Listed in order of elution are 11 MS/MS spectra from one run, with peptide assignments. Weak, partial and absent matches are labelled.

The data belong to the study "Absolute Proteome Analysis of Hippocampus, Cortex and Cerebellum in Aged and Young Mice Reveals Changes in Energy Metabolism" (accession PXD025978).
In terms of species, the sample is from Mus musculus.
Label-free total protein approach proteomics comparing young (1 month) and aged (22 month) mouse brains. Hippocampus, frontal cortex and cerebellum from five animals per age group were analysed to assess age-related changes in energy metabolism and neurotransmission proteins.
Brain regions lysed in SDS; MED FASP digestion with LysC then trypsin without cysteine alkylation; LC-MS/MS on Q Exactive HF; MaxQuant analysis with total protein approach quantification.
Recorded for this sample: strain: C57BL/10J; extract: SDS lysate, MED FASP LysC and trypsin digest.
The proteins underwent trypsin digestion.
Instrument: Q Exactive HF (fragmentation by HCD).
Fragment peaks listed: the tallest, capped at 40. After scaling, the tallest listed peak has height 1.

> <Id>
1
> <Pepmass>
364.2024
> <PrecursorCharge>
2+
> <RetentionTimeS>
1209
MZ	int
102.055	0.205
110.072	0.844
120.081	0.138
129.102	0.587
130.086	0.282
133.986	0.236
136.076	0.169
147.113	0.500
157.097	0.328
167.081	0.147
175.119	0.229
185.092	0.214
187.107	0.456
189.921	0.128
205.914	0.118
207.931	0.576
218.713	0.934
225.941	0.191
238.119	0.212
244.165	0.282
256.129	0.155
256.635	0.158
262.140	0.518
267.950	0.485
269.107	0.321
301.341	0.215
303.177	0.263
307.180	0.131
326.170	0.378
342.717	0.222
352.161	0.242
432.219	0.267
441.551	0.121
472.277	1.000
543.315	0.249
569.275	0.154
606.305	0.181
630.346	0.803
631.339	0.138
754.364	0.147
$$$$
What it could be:
* PSAPLDK	very high
Error: -1.3 ppm; Explained intensity: 42%; Taxon: Mus musculus; Termini: one end was not made by the enzyme
Assigned peaks:
y1-H2O 129.102
y1-NH3 130.086
y1 147.113
a2 157.097
b2-H2O 167.081
b2 185.092
b3-H2O 238.119
b3 256.129
y2 262.140
internal-PLD 326.170
y4 472.277
y5 543.315
y6 630.346

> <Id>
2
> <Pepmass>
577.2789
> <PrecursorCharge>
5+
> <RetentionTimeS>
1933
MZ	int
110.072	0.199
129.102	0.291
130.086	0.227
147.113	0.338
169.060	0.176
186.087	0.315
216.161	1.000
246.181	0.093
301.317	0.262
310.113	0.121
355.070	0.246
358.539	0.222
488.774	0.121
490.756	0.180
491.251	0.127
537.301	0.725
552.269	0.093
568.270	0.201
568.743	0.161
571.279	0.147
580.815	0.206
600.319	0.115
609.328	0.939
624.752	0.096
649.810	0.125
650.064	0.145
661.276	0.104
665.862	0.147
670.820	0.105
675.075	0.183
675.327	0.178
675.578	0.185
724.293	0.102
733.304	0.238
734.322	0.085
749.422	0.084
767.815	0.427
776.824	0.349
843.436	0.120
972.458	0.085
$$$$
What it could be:
* GQTPNHN[Deamidated]QRDGDSGSLGSPSASRESLVK	low
* GQTPN[Deamidated]HNQRDGDSGSLGSPSASRESLVK	low
Too few site-determining ions to place the modification firmly.
Assigned peaks (best match):
H immonium 110.072
y1-H2O 129.102
y1-NH3 130.086
y1 147.113
b2-NH3 169.060
b2 186.087
y2 246.181
y10 3+ 358.539
y9 2+ 488.774
y10 2+ 537.301
y11 2+ 580.815
y12-H2O 2+ 600.319
y12 2+ 609.328
b12 2+ 661.276
y13 2+ 665.862
b14-H2O 2+ 724.293
b14 2+ 733.304
b15-H2O 2+ 767.815
b15 2+ 776.824

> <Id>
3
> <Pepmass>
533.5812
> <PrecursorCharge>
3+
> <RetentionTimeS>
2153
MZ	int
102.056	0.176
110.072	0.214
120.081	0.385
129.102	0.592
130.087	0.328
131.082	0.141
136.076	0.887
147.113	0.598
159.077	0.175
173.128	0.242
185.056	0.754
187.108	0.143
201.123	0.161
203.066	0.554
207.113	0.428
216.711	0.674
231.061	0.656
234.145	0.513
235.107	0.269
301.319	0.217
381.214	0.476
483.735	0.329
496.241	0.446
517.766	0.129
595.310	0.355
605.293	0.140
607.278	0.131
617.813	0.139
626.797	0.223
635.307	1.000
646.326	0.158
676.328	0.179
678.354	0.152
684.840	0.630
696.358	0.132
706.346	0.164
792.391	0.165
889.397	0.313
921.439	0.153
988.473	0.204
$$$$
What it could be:
* N[Deamidated]DVSRENSTVDFSK	high
Error: -0.1 ppm; Explained intensity: 62%; Taxon: Mus musculus
Assigned peaks:
E immonium 102.056
F immonium 120.081
y1-H2O 129.102
y1-NH3 130.087
y1 147.113
internal-TV-CO 173.128
internal-VS 187.108
internal-TV 201.123
a2 203.066
internal-FS-CO 207.113
b2 231.061
y2 234.145
internal-FS 235.107
y3 381.214
y4 496.241
y5 595.310
y11-NH3 2+ 626.797
y11 2+ 635.307
y12-NH3 2+ 676.328
y12 2+ 684.840
y6 696.358

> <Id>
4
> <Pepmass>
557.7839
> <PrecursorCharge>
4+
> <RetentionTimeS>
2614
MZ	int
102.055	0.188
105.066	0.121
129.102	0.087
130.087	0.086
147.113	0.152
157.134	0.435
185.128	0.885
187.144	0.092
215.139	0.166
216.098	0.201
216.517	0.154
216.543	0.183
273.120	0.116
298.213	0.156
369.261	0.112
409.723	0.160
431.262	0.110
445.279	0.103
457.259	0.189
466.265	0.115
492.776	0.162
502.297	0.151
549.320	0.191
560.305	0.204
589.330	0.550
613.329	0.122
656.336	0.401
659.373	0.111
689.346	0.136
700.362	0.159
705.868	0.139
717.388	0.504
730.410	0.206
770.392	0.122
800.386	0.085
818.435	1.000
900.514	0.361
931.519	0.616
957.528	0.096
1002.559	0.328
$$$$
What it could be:
* RIVEN[Deamidated]GQERVEVEEDGQLK	high
Error: -0.7 ppm; Explained intensity: 20%; Taxon: Mus musculus
Assigned peaks:
E immonium 102.055
y1-H2O 129.102
y1-NH3 130.087
y1 147.113
b3 369.261
y4 445.279
y5 560.305
b5 613.329
b11 2+ 656.336
y6 689.346
b12 2+ 705.868
b13 2+ 770.392
y7-H2O 800.386

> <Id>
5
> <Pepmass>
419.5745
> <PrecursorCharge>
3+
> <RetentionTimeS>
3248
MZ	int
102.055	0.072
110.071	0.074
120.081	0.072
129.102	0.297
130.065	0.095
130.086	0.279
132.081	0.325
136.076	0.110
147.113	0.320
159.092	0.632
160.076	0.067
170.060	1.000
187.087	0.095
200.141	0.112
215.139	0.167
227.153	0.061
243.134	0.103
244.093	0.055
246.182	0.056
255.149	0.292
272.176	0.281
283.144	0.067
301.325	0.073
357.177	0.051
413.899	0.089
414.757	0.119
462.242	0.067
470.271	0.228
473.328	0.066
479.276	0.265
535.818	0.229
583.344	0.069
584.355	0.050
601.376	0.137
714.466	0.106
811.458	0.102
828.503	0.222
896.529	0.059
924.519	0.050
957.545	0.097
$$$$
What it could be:
* WIENLQRAVK	very high
Error: -1.6 ppm; Explained intensity: 58%; Taxon: Mus musculus
Assigned peaks:
E immonium 102.055
y1-H2O 129.102
y1-NH3 130.086
y1 147.113
W immonium 159.092
internal-IE-CO 215.139
internal-IE 243.134
internal-EN 244.093
y2 246.182
a2 272.176
internal-IEN 357.177
prec-NH3 3+ 413.899
y7 2+ 414.757
b7-NH3 2+ 462.242
y8-H2O 2+ 470.271
y8 2+ 479.276
y9 2+ 535.818
y5-NH3 584.355
y5 601.376
y6 714.466
y7 828.503
y8 957.545

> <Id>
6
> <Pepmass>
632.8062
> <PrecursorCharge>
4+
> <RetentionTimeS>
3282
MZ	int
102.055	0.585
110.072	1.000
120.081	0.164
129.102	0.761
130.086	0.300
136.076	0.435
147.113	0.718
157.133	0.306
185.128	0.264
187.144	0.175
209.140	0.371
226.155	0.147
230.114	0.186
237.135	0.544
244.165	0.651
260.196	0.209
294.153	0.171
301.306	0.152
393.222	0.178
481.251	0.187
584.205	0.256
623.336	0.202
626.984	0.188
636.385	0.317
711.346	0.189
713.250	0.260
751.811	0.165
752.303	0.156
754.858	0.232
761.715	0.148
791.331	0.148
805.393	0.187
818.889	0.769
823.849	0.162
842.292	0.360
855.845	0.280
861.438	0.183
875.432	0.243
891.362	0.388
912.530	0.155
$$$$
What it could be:
* HVCDEEEVEGHHTIYIGVHVPK with an M+1 precursor	high
Explained intensity: 58%; Taxon: Mus musculus
Assigned peaks:
E immonium 102.055
H immonium 110.072
y1-H2O 129.102
y1-NH3 130.086
Y immonium 136.076
y1 147.113
a2 209.140
y2-H2O 226.155
b2 237.135
y2 244.165
internal-GVHV 393.222
b5 584.205
y6 636.385
b6 713.250
b13 2+ 751.811
b7 842.292
y8 912.530

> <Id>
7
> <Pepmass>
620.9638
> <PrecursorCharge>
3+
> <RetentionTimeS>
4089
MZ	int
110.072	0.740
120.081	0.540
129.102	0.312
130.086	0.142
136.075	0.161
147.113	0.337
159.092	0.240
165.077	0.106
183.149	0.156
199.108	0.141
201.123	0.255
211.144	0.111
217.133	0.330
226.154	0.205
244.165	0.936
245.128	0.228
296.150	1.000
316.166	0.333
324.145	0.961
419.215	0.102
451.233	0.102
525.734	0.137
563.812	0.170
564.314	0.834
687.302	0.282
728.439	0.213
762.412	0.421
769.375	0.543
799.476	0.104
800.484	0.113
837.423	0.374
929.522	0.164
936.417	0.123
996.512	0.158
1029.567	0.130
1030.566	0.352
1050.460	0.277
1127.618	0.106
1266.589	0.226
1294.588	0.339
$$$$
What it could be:
* HWPYAFERGDNPFPK	high
Error: -2.6 ppm; Explained intensity: 56%; Taxon: Mus musculus; Termini: one end was not made by the enzyme
Assigned peaks:
H immonium 110.072
F immonium 120.081
y1-H2O 129.102
y1-NH3 130.086
Y immonium 136.075
y1 147.113
W immonium 159.092
internal-PF-CO 217.133
y2-H2O 226.154
y2 244.165
internal-PF 245.128
a2 296.150
b2 324.145
b11 2+ 687.302
y13 2+ 769.375

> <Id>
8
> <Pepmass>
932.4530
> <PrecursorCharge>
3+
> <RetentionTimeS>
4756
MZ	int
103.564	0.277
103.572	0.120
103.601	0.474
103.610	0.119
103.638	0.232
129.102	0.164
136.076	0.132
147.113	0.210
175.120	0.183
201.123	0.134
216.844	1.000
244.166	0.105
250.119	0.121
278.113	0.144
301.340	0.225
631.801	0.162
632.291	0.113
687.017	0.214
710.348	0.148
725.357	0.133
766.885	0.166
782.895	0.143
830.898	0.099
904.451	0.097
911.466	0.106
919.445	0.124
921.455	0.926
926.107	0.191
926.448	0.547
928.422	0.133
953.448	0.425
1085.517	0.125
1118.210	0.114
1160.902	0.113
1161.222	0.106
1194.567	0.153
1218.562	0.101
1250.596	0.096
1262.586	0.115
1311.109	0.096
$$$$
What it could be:
* NYITEDELRRELPPDQAEYCIAR with an M+1 precursor	high
Explained intensity: 44%; Taxon: Mus musculus
Assigned peaks:
Y immonium 136.076
y1 175.120
a2 250.119
b2 278.113
y11 2+ 631.801
b11 2+ 710.348
b12 2+ 766.885
y14 2+ 830.898
b15 2+ 921.455
prec-H2O 3+ 926.107
prec-NH3 3+ 926.448
y8 953.448
b18 2+ 1085.517
b20 2+ 1218.562
y21-NH3 2+ 1250.596
y11 1262.586

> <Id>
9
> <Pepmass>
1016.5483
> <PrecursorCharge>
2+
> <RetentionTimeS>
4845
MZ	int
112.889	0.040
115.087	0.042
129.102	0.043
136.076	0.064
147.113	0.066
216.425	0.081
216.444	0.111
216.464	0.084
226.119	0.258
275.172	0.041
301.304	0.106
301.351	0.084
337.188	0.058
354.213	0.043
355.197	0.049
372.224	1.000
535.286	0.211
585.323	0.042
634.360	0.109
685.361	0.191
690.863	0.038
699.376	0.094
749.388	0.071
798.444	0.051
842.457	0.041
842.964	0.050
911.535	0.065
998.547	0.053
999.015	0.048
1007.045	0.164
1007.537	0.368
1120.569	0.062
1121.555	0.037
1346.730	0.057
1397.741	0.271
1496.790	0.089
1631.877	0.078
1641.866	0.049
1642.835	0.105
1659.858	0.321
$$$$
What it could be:
* QRITADLLSNGIDVYPQK with an M+1 precursor	very high
Explained intensity: 84%; Taxon: Mus musculus
Assigned peaks:
y1-H2O 129.102
Y immonium 136.076
y1 147.113
internal-PQ 226.119
y2 275.172
y3-H2O 354.213
y3-NH3 355.197
y3 372.224
y4 535.286
b11 2+ 585.323
y5 634.360
b6 685.361
b13-NH3 2+ 690.863
b13 2+ 699.376
y6 749.388
b7 798.444
b8 911.535
b9 998.547
prec-H2O 2+ 1007.045
prec-NH3 2+ 1007.537
y10 1120.569
y12 1346.730
b13 1397.741
b14 1496.790
a15 1631.877
b15-H2O 1641.866
b15-NH3 1642.835
b15 1659.858

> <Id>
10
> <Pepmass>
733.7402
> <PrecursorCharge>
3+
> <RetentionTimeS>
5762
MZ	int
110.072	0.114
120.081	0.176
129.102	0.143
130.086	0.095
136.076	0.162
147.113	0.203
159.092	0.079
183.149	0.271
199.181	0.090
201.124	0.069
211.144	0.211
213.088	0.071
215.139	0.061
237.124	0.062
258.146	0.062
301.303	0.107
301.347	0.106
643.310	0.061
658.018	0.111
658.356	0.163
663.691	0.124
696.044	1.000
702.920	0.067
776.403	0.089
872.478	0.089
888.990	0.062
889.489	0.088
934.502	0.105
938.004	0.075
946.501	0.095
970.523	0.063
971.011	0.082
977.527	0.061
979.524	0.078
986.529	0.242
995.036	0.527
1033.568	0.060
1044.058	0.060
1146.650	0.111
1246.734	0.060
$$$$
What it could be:
* IPPDSETTLVLVGRANFLEK	high
Error: +1.9 ppm; Explained intensity: 49%; Taxon: Mus musculus
Assigned peaks:
F immonium 120.081
y1-H2O 129.102
y1-NH3 130.086
y1 147.113
a2 183.149
b2 211.144
internal-TL 215.139
y2-H2O 258.146
y18 3+ 663.691
y16 2+ 888.990
y16 2+ 13C 889.489
y8 934.502
y17-NH3 2+ 938.004
y17 2+ 946.501
y18-NH3 2+ 986.529
y18 2+ 995.036
y9 1033.568
y10 1146.650

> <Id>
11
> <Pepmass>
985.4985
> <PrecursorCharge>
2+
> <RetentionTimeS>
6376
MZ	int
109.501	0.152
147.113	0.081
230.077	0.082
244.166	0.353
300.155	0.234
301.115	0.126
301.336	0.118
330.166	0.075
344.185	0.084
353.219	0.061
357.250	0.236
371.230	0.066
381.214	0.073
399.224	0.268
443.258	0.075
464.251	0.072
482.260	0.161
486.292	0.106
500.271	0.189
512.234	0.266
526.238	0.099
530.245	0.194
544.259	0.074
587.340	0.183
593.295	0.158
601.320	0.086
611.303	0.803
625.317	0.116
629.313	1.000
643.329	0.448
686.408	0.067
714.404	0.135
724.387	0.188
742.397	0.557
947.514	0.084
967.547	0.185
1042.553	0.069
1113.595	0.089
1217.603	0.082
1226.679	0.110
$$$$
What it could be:
* NN[Deamidated]AASEGVLASFFNSLLSK	low
* N[Deamidated]NAASEGVLASFFNSLLSK	very low
Too few site-determining ions to place the modification firmly.
Assigned peaks (best match):
y1 147.113
b2 230.077
b3 301.115
y9 1042.553
y10 1113.595
y11 1226.679